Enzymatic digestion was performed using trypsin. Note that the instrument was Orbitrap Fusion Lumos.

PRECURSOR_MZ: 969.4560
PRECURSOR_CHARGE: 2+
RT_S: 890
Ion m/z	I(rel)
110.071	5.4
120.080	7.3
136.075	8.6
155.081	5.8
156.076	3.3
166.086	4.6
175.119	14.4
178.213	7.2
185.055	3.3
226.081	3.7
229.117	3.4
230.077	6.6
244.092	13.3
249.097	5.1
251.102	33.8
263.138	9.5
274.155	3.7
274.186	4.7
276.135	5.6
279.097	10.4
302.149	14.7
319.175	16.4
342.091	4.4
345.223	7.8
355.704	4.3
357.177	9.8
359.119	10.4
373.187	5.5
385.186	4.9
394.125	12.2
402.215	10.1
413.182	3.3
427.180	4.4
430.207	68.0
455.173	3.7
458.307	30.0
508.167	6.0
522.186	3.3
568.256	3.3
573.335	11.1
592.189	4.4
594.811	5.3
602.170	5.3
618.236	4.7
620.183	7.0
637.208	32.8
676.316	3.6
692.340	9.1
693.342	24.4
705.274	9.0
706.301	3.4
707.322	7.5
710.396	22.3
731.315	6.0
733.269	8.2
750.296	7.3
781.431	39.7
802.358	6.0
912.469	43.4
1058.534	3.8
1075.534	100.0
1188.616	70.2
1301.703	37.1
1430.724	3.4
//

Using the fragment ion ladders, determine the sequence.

The precursor is at m/z 969.4560, its charge is 2+, and its neutral mass is 1936.897 Da.

y ladder, read from the C-terminal end, beginning with water plus a proton (19.018):
y1 175.119: +156.101 = R
y2 274.186: +99.067 = V
y3 345.223: +71.037 = A
y4 458.307: +113.084 = L/I
y5 573.335: +115.028 = D
y6 710.396: +137.061 = H
y7 781.431: +71.035 = A
y8 912.469: +131.038 = M
y9 1075.534: +163.065 = Y
y10 1188.616: +113.082 = L/I
y11 1301.703: +113.087 = L/I
Gap from the last y ion to MH+: 636.20 = an unresolved gap

The b series is read from the N-terminus and starts from a proton (1.007):
b2 279.097: +278.090 = possibly D + Y, or F + M, or M + M(+15.99)
b3 394.125: +115.028 = D
b4 508.167: +114.042 = N
b5 637.208: +129.041 = E
b6 750.296: +113.088 = L/I

Reading, N- to C-terminus: [gap 278.090]DNELLYMAHDLAVR (unresolved stretches are given as masses). Any L could be I.

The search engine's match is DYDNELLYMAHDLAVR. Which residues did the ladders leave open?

DY accounts for the 278.090 gap (calc. 278.090).
The peptide's calculated mass is 1936.899 Da.

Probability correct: 99%
Assignments: {"1075.534": "y9+", "1188.616": "y10+", "912.469": "y8+", "781.431": "y7+", "1301.703": "y11+", "251.102": "a2+", "637.208": "b5+", "458.307": "y4+", "710.396": "y6+", "175.119": "y1+", "244.092": "internal NE", "394.125": "b3+", "573.335": "y5+", "359.119": "internal DNE", "279.097": "b2+", "357.177": "internal NEL", "136.075": "immonium Y", "733.269": "b6-NH3+", "345.223": "y3+", "750.296": "b6+", "620.183": "b5-NH3+", "230.077": "internal DN", "508.167": "b4+", "110.071": "immonium H", "594.811": "y10++", "274.186": "y2+", "226.081": "internal NE-H2O", "455.173": "internal MAHD", "229.117": "internal DL", "522.186": "internal YDNE"}